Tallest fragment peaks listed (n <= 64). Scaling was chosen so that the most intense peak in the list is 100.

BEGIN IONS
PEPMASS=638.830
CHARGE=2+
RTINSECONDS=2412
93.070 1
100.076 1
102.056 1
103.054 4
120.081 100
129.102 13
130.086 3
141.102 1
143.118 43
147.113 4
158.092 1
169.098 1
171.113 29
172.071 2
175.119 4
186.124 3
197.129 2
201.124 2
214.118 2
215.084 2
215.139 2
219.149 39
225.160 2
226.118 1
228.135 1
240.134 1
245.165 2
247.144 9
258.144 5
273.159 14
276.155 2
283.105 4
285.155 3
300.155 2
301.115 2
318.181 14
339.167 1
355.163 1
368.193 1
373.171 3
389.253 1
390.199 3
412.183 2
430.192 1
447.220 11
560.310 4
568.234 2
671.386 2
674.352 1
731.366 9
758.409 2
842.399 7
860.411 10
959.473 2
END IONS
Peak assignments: 120.081 [immonium F] | 143.118 [a2] | 219.149 [internal VF-CO] | 171.113 [b2] | 318.181 [b3] | 129.102 [y1-H2O] | 447.220 [y4] | 860.411 [y8] | 731.366 [y7] | 247.144 [internal VF] | 842.399 [y8-H2O] | 258.144 [y2-H2O] | 147.113 [y1] | 283.105 [internal EGN-H2O] | 560.310 [y5] | 373.171 [y3-NH3] | 390.199 [y3] | 285.155 [internal GNL] | 130.086 [y1-NH3] | 276.155 [y2] | 172.071 [internal GN] | 959.473 [y9] | 301.115 [internal EGN] | 228.135 [internal NL] | 674.352 [y6] | 102.056 [immonium E] | 430.192 [y4-NH3]
Possible peptides:
1. AVFVEGNLGNEK (99%)
Mods: none
Share of listed intensity explained: 84%
Bonds covered: 10 of 11
Species: Priestia megaterium
Neutral mass: 1275.645 Da

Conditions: The material is from Priestia megaterium NBRC 15308 = ATCC 14581. Proteolysis was carried out with trypsin. The data come from Q Exactive.